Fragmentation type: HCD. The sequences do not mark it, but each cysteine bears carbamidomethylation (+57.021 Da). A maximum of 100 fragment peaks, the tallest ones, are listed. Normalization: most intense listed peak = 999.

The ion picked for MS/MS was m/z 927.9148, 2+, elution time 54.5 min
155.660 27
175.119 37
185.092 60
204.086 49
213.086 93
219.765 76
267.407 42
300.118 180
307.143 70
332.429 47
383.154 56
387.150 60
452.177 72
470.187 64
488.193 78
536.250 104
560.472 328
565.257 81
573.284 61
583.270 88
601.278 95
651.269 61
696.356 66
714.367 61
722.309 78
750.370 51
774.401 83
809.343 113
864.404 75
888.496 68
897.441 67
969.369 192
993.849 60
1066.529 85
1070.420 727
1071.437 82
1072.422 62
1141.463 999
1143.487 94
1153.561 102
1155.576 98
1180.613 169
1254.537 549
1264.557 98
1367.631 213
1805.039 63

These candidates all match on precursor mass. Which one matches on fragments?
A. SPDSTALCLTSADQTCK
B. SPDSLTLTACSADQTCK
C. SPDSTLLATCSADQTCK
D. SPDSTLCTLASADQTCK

C, sequence SPDSTLLATCSADQTCK. Matched b and y ions: 10 for A, 13 for B, 16 for C and 12 for D.

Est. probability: 99%
Ion assignments: 185.09 b_2 | 213.09 int(PD) | 300.12 b_3 | 307.14 y_2 | 387.15 b_4 | 470.19 b_5-H2O | 488.19 b_5 | 536.25 y_4 | 573.28 a_6 | 583.27 b_6-H2O | 601.28 b_6 | 651.27 y_5 | 696.36 b_7-H2O | 714.37 b_7 | 722.31 y_6 | 809.34 y_7 | 969.37 y_8 | 1070.42 y_9 | 1141.46 y_10 | 1254.54 y_11 | 1367.63 y_12